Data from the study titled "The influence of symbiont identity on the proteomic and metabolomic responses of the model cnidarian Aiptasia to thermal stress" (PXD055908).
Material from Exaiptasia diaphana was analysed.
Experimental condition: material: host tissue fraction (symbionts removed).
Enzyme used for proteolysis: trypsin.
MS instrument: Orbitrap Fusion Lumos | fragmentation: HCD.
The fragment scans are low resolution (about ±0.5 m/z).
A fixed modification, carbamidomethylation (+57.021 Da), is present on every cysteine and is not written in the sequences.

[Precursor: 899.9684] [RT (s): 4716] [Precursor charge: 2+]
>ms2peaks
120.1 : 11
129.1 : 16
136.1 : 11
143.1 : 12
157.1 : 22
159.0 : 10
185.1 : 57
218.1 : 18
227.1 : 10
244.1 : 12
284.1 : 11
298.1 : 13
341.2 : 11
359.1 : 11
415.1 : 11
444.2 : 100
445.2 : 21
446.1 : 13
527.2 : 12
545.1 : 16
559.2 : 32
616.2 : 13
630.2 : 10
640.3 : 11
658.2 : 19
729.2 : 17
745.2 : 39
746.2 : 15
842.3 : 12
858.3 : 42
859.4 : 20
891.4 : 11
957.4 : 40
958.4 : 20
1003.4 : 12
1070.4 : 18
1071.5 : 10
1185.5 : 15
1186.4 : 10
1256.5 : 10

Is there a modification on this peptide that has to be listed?
No, none.

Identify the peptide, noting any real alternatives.
* IAVGSDADIVIWDPEAK (confidence 0.99)

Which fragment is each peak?
y1-18 (129.1), a2 (157.1), imm W (159.0), b2 (185.1), y2 (218.1), b3 (284.1), b4 (341.2), y4 (444.2), y4 13C (445.2), y5 (559.2), b8 (729.2), y6 (745.2), y6 13C (746.2), b9 (842.3), y7 (858.3), y7 13C (859.4), y8 (957.4), y8 13C (958.4), y9 (1070.4), y9 13C (1071.5), y10 (1185.5), y10 13C (1186.4), y11 (1256.5)

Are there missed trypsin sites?
No missed sites.